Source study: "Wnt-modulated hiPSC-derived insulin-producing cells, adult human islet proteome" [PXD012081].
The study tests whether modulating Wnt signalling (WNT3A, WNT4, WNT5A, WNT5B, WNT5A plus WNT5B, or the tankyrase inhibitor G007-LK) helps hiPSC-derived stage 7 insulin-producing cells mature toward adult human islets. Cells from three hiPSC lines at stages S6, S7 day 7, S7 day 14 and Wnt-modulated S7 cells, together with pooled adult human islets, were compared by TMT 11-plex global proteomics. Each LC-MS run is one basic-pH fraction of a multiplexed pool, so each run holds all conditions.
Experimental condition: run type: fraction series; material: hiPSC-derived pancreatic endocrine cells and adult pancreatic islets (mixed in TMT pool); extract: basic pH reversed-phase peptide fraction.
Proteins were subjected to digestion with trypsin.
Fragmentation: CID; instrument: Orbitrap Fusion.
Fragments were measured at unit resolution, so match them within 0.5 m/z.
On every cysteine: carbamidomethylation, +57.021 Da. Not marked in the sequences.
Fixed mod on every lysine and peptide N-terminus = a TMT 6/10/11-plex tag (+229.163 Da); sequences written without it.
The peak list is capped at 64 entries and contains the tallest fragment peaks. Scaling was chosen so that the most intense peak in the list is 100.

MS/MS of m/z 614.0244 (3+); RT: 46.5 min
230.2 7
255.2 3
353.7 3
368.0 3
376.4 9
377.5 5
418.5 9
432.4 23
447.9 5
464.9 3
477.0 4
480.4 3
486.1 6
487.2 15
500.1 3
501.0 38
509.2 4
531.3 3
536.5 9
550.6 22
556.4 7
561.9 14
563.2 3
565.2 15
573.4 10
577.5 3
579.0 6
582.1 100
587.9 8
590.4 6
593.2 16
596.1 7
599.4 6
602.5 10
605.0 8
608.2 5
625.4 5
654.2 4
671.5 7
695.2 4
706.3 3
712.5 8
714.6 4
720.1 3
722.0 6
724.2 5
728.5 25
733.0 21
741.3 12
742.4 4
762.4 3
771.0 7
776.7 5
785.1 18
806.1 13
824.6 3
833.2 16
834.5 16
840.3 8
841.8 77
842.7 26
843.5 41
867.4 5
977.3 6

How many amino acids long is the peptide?
The peptide is 11 residues long.

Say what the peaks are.
741.3 y6, 840.3 y7, 432.4 b3^2, 501.0 b4^2, 550.6 b5^2, 671.5 b7^2, 728.5 b8^2, 785.1 b9^2, 742.4 y6+i

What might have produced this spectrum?
FKEHVQNNLPR
Confidence: very strong

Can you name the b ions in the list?
b3, b4, b5, b7, b8 and b9.

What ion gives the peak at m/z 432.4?
The ion b3^2 accounts for m/z 432.4: the first 3 residues (FKE), charge 2+.